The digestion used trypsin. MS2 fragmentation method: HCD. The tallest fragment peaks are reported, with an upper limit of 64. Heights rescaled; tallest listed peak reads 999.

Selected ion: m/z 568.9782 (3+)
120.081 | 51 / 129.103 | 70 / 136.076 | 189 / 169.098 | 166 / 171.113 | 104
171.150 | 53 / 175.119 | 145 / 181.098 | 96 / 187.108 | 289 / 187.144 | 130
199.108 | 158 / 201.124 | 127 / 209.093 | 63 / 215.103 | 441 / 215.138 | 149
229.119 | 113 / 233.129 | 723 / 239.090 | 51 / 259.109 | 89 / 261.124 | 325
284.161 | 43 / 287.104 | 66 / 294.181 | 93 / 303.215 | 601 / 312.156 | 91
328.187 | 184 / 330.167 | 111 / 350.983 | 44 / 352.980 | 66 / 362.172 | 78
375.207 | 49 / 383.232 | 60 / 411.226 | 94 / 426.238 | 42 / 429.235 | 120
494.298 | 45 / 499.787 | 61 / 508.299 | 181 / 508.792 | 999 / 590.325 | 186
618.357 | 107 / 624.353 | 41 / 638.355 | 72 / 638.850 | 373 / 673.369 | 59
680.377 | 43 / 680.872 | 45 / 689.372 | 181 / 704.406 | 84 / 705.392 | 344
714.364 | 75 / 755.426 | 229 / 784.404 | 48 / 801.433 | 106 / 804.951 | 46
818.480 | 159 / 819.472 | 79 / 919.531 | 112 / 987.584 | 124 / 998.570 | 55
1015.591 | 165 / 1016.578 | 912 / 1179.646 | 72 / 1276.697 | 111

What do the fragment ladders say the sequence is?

Precursor: m/z 568.9782; charge: 3+; neutral mass: 1703.913 Da.

y ladder as read from the C-terminus, with water plus a proton (19.018) as the base:
y1 175.119: +156.101 = R
y2 303.215: +128.096 = K
y? 618.357: +315.142 = an unresolved gap
y? 705.392: +87.035 = S
y? 818.480: +113.088 = L/I
y? 919.531: +101.051 = T
y? 1016.578: +97.047 = P
y? 1179.646: +163.068 = Y
y? 1276.697: +97.051 = P
Delta mass, final y ion to intact peptide (MH+): 428.22 = an unresolved gap

b series | from N-terminus | start H+ (1.007):
b2 215.103: +214.096 = a gap that may be D + V (this step gives no order)
b3 328.187: +113.084 = L/I
b4 429.235: +101.048 = T

That gives [214.096]LTPYPTLS[315.142]KR; these steps do not settle the rest. Any L could be I.

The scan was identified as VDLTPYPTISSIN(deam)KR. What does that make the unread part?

VD accounts for the 214.096 gap (calc. 214.095).
SIN(deam) accounts for the 315.142 gap (calc. 315.143).
Its calculated mass is 1703.909 Da, and the precursor gives 1703.913.

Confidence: secure, 99%
Peaks accounted for:
ion	m/z
y1	175.119
y2	303.215
y5	618.357
y6	705.392
y7	818.480
y8	919.531
y9	1016.578
y9++	508.792
y10	1179.646
y10++	590.325
y11	1276.697
y11++	638.850
y12++	689.372
b2	215.103
b3	328.187
b4	429.235
y9-H2O	998.570
y9-H2O++	499.787
y12-H2O++	680.377
b4-H2O	411.226
a2	187.108
internal TP-CO	171.113
internal TP-H2O	181.098
internal LT-CO	187.144
internal TP	199.108
internal IS	201.124
internal LT	215.138
internal DL	229.119
internal PY-CO	233.129
internal PY	261.124
internal DLT-H2O	312.156
internal DLT	330.167
internal TPY	362.172
immonium Y	136.076